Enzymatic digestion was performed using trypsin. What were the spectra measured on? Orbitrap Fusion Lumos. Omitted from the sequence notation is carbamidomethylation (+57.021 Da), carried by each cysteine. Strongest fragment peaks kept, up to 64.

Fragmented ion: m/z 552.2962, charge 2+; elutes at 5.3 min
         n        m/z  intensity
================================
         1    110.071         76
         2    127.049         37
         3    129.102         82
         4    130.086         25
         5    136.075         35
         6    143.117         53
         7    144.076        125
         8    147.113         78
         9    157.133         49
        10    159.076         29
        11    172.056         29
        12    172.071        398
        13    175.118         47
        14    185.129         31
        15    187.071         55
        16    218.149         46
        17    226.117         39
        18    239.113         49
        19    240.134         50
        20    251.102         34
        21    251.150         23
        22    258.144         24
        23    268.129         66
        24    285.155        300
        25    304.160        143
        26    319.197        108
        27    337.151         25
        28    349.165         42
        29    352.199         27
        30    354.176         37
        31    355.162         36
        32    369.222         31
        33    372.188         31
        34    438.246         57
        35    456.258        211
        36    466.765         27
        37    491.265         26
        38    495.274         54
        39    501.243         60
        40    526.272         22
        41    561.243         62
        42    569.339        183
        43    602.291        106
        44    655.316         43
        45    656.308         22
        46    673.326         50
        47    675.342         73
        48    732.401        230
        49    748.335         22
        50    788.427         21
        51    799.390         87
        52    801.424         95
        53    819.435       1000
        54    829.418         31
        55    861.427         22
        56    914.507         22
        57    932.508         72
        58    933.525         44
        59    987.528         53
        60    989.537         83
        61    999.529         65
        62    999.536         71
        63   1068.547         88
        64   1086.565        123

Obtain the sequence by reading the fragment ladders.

The precursor has m/z 552.2962 and charge 2+, which gives a neutral mass of 1102.578 Da.

y ions in order from the C-terminus, measured from water plus a proton (19.018):
y1 147.113: +128.095 = K
y2 218.149: +71.036 = A
y3 319.197: +101.048 = T
y4 456.258: +137.061 = H
y5 569.339: +113.081 = L/I
y6 732.401: +163.062 = Y
y7 819.435: +87.034 = S
y8 932.508: +113.073 = L/I
y9 989.537: +57.029 = G
From the end of the y ladder to the whole peptide (MH+): 114.05 = N

b series, read from the N-terminus, starting from a proton (1.007):
b2 172.071: +171.064 = possibly G + N (order not shown)
b3 285.155: +113.084 = L/I
b4 372.188: +87.033 = S

Result: NGLSYLHTAK, 1102.577 Da (calculated). These steps cannot tell L from I.

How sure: 99%
Peaks accounted for:
- y1, 147.11
- y2, 218.15
- y3, 319.20
- y4, 456.26
- y5, 569.34
- y6, 732.40
- y7, 819.44
- y8, 932.51
- y8++, 466.77
- y9, 989.54
- y9++, 495.27
- b2, 172.07
- b3, 285.16
- b4, 372.19
- y1-H2O, 129.10
- y1-NH3, 130.09
- y4-H2O, 438.25
- y7-H2O, 801.42
- y8-H2O, 914.51
- b3-NH3, 268.13
- b4-H2O, 354.18
- b4-NH3, 355.16
- a2, 144.08
- internal HT, 239.11
- internal GLS-H2O, 240.13
- internal SY, 251.10
- internal LH, 251.15
- internal GLS, 258.14
- internal LHT, 352.20
- internal SYLH, 501.24
- immonium H, 110.07
- immonium Y, 136.08